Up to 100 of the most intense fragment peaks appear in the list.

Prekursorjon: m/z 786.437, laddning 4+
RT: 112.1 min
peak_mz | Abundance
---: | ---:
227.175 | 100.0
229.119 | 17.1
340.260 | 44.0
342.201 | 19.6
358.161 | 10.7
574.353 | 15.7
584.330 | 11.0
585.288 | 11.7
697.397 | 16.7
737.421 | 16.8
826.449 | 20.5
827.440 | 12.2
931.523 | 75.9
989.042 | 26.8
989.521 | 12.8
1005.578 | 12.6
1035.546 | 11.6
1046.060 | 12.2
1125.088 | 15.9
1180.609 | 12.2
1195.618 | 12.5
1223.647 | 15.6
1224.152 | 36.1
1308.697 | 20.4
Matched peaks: 227.175: b_2, 229.119: int LD, 340.260: b_3, 342.201: int LLD, 358.161: int LDE, 574.353: y_5, 585.288: int PTSALD, 697.397: y_19+++, 737.421: y_6, 826.449: y_15++, 931.523: y_17++, 989.042: y_18++, 1195.618: y_10, 1223.647: y_23++, 1224.152: y_23++ isotope, 1308.697: y_11
Best candidate: IILLDEPTSALDPISAGKIEDTLYGLKEK
Certainty: fairly high
Not ruled out: none found
Modifications: none
Molecular formula: C142H236N32O47
Theoretical neutral mass: 3141.7061 Da
Cleavages seen: 11 of 28
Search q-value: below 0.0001
Protein: Phosphate import ATP-binding protein PstB 1 (pstB1, Q8DU24)
Observed mass: 3141.719 Da
Order not fixed by the main ion series: L4-E6, P7-A10, P13-I14, S15-K18, E20-L23, G25-K29

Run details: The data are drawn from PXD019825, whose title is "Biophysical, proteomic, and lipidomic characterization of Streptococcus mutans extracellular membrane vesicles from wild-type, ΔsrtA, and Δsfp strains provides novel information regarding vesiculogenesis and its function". This sample is of Streptococcus mutans serotype C origin. Digestion was done with trypsin. Analysis was carried out on Q Exactive HF.